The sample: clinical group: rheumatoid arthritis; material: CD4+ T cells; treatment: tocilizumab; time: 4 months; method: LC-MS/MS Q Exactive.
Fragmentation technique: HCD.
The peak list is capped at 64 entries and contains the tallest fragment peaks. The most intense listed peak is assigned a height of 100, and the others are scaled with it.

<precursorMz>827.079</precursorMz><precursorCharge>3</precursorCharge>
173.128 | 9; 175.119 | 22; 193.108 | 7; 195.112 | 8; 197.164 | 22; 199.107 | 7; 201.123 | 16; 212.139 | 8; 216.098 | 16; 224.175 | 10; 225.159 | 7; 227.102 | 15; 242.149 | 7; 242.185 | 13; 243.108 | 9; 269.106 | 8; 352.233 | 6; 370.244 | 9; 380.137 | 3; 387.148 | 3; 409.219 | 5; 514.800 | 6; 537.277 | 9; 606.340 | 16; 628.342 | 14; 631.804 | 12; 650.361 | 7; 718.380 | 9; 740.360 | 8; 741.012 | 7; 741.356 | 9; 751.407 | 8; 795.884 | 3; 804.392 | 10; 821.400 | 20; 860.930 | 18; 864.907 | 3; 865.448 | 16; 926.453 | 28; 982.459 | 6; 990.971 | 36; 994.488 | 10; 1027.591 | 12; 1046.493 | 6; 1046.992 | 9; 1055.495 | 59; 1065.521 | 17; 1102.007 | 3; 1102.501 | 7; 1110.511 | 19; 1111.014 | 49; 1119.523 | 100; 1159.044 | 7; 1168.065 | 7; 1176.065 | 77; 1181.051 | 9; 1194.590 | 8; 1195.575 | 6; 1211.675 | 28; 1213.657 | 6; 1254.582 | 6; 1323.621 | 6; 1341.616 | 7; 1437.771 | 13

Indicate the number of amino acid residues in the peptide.
20 residues in total.

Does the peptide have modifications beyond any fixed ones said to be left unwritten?
No.

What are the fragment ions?
175.119 [y1], 409.219 [y3], 537.277 [y4], 650.361 [y5], 751.407 [y6], 865.448 [y7], 994.488 [y8], 1065.521 [y9], 1323.621 [y11], 740.360 [y12²⁺], 804.392 [y13²⁺], 860.930 [y14²⁺], 926.453 [y15²⁺], 990.971 [y16²⁺], 1055.495 [y17²⁺], 1119.523 [y18²⁺], 1176.065 [y19²⁺], 242.185 [b2], 370.244 [b3], 864.907 [b14²⁺], 795.884 [y13-NH3²⁺], 982.459 [y16-NH3²⁺], 1046.493 [y17-H2O²⁺], 1046.992 [y17-NH3²⁺], 1110.511 [y18-H2O²⁺], 1111.014 [y18-NH3²⁺], 224.175 [b2-H2O], 225.159 [b2-NH3], 352.233 [b3-H2O], 741.356 [b6-H2O], 821.400 [p-NH3³⁺], 216.098 [int(NT)], 242.149 [int(LQ)], 387.148 [int(QEE)]

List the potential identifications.
KLQEEMLQREEAENTLQSFR
Estimated confidence: 99%
Also possible: none

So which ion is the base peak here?
Identity of m/z 1119.523: y18²⁺ - the last 18 residues (QEEMLQREEAENTLQSFR), charge 2+.

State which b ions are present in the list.
b2, b3 and b14.

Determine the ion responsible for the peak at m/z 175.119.
It is y1 at m/z 175.119: the last residue (R), charge 1+.